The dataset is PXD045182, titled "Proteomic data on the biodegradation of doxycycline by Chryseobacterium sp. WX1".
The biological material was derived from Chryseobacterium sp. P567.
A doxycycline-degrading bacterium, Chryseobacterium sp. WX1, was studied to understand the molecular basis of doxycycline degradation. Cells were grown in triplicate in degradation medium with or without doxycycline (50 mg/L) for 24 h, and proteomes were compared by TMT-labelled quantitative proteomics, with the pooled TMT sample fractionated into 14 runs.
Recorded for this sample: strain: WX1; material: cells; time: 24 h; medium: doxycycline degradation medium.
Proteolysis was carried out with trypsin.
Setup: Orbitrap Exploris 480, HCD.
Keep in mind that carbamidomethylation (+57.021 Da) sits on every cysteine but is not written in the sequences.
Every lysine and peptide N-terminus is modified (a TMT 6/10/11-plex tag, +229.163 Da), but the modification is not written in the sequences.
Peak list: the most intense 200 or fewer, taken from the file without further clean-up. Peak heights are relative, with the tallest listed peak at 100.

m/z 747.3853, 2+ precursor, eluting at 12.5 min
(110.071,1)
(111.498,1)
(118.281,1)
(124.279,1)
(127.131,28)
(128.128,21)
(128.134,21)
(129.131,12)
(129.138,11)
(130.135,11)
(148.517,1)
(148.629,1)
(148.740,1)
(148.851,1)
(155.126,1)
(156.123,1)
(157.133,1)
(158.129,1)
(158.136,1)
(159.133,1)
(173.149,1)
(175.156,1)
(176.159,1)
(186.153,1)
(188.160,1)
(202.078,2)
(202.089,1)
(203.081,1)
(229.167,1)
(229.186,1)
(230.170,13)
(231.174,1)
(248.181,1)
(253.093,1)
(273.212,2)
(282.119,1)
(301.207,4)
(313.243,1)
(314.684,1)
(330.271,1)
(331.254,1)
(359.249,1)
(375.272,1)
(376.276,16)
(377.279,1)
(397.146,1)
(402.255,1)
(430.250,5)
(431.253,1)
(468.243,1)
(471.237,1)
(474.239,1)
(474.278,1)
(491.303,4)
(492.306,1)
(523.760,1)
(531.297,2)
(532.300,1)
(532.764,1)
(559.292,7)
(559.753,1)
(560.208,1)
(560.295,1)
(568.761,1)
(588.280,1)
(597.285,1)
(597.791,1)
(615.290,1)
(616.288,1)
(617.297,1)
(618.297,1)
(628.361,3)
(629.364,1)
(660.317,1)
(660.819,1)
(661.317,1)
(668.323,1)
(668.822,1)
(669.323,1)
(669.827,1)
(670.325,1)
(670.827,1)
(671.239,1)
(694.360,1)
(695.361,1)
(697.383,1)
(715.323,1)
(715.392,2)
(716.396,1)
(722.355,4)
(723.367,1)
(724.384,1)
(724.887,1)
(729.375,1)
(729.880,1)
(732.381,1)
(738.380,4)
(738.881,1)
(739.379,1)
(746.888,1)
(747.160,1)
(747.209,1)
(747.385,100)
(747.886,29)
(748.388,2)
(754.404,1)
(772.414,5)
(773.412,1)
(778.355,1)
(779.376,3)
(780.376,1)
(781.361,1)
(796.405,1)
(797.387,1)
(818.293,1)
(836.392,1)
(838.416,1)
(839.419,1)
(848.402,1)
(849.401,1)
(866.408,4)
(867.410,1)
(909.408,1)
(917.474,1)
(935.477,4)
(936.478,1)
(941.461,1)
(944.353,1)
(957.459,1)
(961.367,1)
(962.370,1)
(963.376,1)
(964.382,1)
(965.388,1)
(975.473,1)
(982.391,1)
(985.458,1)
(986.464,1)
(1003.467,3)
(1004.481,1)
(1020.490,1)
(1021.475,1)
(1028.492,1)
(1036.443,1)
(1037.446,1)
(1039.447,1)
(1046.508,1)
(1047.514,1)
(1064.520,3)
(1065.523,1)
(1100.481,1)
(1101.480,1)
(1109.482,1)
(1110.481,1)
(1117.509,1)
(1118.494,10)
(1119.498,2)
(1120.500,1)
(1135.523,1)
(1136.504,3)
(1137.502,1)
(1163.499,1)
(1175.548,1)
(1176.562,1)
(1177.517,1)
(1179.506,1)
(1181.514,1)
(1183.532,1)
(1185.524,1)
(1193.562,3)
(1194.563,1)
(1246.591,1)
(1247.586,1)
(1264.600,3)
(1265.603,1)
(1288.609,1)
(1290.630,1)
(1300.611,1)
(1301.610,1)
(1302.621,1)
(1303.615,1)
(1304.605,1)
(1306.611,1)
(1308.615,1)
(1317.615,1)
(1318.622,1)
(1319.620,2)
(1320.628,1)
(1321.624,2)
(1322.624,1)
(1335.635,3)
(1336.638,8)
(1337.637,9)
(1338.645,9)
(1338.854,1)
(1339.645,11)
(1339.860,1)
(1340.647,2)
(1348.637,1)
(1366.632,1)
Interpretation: AEEYGSHDK (prob. 99%)
Modifications: only the fixed ones
Formula: C59[13C]8H102N14[15N]2O22
Monoisotopic mass: 1492.7564 Da
Explained intensity: 79%
Bond coverage: 8 of 8
Measured neutral mass: 1492.756 Da
Residues whose order the peaks leave open: none
Fragment annotation: y1 (376.28), y2 (491.30), y3 (628.36), y4 (715.39), y5 (772.41), y6 (935.48), y6++ (468.24), y7 (1064.52), y7++ (532.76), y8 (1193.56), y8++ (597.29), b1 (301.21), b2 (430.25), b3 (559.29), b4 (722.36), b5 (779.38), b6 (866.41), b7 (1003.47), b8 (1118.49), b8++ (559.75), y1-NH3 (359.25), y2-NH3 (474.28), y4-H2O (697.38), y5-H2O (754.40), y6-H2O (917.47), y7-H2O (1046.51), y7-H2O++ (523.76), y8-H2O (1175.55), y8-H2O++ (588.28), b6-H2O (848.40), b7-H2O (985.46), b8-H2O (1100.48), a1 (273.21), a2 (402.26), a3 (531.30), a4 (694.36), a6 (838.42), a7 (975.47), parent-H2O++ (738.38), parent++ (747.39), int(HD) (253.09), int(GSH) (282.12), int(GSHD) (397.15), Imm-H (110.07), cleaved tag (230.17), tag reporter (127.13), tag reporter (128.13), tag reporter (128.13), tag reporter (129.13), tag reporter (129.14), tag reporter (130.14), cleaved tag isotope (231.17), y1 isotope (377.28), b2 isotope (431.25), y2 isotope (492.31), a3 isotope (532.30), b3 isotope (560.30), y8++ isotope (597.79), y3 isotope (629.36), a4 isotope (695.36), y4 isotope (716.40), parent-H2O++ isotope (738.88), parent-H2O++ 2nd isotope (739.38), parent++ isotope (747.89), parent++ 2nd isotope (748.39), y5 isotope (773.41), b5 isotope (780.38), a6 isotope (839.42), b6-H2O isotope (849.40), b6 isotope (867.41), y6 isotope (936.48), b7-H2O isotope (986.46), y7-H2O isotope (1047.51), y7 isotope (1065.52), b8-H2O isotope (1101.48), b8 isotope (1119.50), b8 2nd isotope (1120.50), y8-H2O isotope (1176.56), y8 isotope (1194.56)